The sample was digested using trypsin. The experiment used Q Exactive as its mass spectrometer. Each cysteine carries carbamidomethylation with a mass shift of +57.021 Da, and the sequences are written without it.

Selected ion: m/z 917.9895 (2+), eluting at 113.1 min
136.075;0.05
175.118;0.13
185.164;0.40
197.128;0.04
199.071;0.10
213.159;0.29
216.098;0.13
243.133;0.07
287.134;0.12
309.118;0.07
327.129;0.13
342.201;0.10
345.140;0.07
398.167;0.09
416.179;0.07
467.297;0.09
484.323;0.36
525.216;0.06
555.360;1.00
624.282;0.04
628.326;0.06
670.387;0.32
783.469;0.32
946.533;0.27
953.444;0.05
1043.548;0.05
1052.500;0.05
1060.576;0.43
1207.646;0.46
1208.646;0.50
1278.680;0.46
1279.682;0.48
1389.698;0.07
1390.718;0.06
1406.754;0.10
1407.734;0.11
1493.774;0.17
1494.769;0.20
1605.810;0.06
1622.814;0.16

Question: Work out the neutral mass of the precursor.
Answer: 1833.964 Da, obtained as 2 × (m/z − 1.00728).

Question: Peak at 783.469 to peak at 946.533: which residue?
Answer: Between the peaks lies a gap of 163.064, matching tyrosine (Y), for which the residue mass is 163.063.

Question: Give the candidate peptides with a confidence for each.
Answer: VIESQAFNYLDAPVLR (99%)

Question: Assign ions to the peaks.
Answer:
| m/z | ion |
|---|---|
| 555.360 | y5 |
| 1208.646 | y10 13C |
| 1279.682 | y11 13C |
| 1207.646 | y10 |
| 1278.680 | y11 |
| 1060.576 | y9 |
| 185.164 | a2 |
| 484.323 | y4 |
| 670.387 | y6 |
| 783.469 | y7 |
| 213.159 | b2 |
| 946.533 | y8 |
| 1494.769 | y13 13C |
| 1493.774 | y13 |
| 1622.814 | y14 |
| 216.098 | int(SQ) |
| 175.118 | y1 |
| 327.129 | int(ESQ-H2O) |
| 287.134 | int(SQA) |
| 342.201 | b3 |
| 467.297 | y4-NH3 |
| 243.133 | int(IE) |
| 416.179 | int(ESQA) |
| 345.140 | int(ESQ) |
| 628.326 | b6 |
| 1052.500 | b9 |
| 1043.548 | y9-NH3 |
| 136.075 | Y immonium |
| 197.128 | int(PV) |

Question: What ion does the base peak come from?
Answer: The peak at m/z 555.360 belongs to y5, i.e. the last 5 residues (APVLR), charge 1+.

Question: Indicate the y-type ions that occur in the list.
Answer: y1, y4, y5, y6, y7, y8, y9, y10, y11, y13 and y14.

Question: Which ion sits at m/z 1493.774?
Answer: The signal at m/z 1493.774 is annotated y13: the last 13 residues (SQAFNYLDAPVLR), charge 1+.

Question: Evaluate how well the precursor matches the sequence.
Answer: theoretical_mz=917.9885; error=+1.1 ppm.